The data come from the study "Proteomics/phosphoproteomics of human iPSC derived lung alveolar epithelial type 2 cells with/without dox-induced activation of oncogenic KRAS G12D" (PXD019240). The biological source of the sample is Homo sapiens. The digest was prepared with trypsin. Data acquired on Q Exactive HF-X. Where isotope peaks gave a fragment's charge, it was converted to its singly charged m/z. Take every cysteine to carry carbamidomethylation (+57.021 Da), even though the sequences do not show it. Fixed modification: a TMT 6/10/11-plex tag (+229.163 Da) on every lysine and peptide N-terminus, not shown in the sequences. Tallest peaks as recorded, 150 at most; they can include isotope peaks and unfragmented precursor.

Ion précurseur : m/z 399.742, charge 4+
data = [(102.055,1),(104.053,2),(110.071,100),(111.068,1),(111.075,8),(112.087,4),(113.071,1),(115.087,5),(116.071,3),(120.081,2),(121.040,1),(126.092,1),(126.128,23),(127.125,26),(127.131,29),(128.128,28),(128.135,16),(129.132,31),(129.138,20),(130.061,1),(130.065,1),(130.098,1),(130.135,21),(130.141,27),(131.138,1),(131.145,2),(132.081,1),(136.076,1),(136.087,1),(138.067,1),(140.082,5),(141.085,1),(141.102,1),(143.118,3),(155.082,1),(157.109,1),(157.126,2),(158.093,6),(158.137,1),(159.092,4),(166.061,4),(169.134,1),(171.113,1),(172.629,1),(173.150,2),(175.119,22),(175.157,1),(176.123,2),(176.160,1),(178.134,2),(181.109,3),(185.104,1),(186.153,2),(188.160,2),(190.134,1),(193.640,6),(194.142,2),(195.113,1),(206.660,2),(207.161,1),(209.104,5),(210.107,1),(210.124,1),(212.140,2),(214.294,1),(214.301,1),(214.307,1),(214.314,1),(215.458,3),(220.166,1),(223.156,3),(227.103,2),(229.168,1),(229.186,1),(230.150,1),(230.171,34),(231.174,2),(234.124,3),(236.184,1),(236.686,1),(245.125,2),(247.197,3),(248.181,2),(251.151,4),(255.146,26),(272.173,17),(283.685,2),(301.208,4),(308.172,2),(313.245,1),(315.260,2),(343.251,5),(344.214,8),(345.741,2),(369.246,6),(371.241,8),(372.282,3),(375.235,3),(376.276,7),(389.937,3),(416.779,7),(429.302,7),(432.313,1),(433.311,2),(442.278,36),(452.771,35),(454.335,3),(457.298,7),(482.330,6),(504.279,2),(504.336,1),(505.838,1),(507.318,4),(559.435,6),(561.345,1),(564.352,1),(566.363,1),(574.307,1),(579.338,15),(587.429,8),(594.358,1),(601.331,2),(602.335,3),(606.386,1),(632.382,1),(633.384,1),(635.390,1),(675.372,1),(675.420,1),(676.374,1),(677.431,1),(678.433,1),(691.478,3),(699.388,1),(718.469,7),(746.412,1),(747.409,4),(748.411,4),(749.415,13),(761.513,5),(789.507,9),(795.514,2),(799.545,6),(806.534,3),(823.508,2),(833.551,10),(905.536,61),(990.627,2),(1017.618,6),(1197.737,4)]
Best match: KMADLHAVPR
P(correct): 0.99
Mods: only the fixed ones | Formula: C65[13C]8H124N18[15N]2O17S | Calculated monoisotopic mass: 1594.9383 Da | Explained intensity: 66% | Bonds covered: 9 of 9 | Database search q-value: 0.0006 | Protein match: Dihydropyrimidinase-related protein 3 (DPYSL3, Q14195) | Measured neutral mass: 1594.939 Da | Stretches of unproven order: none
Peak labels:
M immonium 104.05
H immonium 110.07
H immonium isotope 111.08
R-NH3 immonium 112.09
reporter 126.13
reporter 127.13
reporter 127.13
reporter 128.13
reporter 128.14
reporter 129.13
reporter 129.14
reporter 130.14
reporter 130.14
reporter 131.14
reporter 131.15
int. AV-CO 143.12
y1-H2O 157.11
y1-NH3 158.09
int. AV 171.11
y1 175.12
y1 isotope 176.12
int. HA-CO 181.11
int. HA 209.10
int. HA isotope 210.11
int. LH-CO 223.16
whole tag 230.17
whole tag isotope 231.17
int. LH 251.15
y2-NH3 255.15
y2 272.17
int. HAV 308.17
y3 371.24
y4 442.28
b4 2+ 452.77
a1 559.44
y5 579.34
b1 587.43
b2 718.47
a3 761.51
b3 789.51
b5 1017.62